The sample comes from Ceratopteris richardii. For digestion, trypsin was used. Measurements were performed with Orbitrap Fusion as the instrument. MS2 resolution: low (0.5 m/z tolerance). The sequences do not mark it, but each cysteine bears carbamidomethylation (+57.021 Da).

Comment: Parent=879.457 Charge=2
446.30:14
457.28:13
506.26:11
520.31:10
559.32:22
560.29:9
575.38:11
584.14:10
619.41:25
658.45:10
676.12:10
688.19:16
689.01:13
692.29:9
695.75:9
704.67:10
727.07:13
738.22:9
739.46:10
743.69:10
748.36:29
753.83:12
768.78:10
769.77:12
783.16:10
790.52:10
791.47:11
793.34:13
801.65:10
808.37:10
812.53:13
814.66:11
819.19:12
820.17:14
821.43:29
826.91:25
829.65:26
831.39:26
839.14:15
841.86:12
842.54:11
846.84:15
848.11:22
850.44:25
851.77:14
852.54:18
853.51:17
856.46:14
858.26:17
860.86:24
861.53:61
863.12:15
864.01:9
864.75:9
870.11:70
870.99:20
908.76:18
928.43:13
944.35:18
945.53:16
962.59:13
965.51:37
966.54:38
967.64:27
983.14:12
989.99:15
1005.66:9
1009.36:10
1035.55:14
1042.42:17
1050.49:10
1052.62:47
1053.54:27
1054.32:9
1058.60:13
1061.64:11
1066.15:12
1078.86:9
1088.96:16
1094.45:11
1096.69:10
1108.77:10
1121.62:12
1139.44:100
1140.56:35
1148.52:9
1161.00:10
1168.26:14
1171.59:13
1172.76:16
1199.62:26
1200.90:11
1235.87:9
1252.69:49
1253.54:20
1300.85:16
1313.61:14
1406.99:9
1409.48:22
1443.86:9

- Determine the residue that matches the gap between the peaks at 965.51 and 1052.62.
  Gap: 87.11 | Match: serine (S) | Residue mass: 87.03

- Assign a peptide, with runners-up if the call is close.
  VYSGVLSSGSYVLNANK
Est. probability: 99%

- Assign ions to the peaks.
  y11+ (1139.44) | p-H2O++ (870.11) | y12+ (1252.69) | y10+ (1052.62) | y9+ (965.51) | y11+ isotope (1140.56) | y7+ (821.43) | y10+ isotope (1053.54) | b12+ (1199.62) | b6+ (619.41) | b9+ (850.44) | y5+ (559.32) | y12+ isotope (1253.54) | y10-NH3+ (1035.55) | y4+ (446.30) | b8+ (793.34) | y11-H2O+ (1121.62) | b5+ (506.26) | y6+ (658.45) | y5+ isotope (560.29)

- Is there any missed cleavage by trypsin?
  No.

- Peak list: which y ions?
  y4, y5, y6, y7, y9, y10, y11 and y12.

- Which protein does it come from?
  Elongation factor G, chloroplastic (KP509_30G070700, A0A8T2R4L1), residues 417 to 433.

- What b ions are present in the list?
  b5, b6, b8, b9 and b12.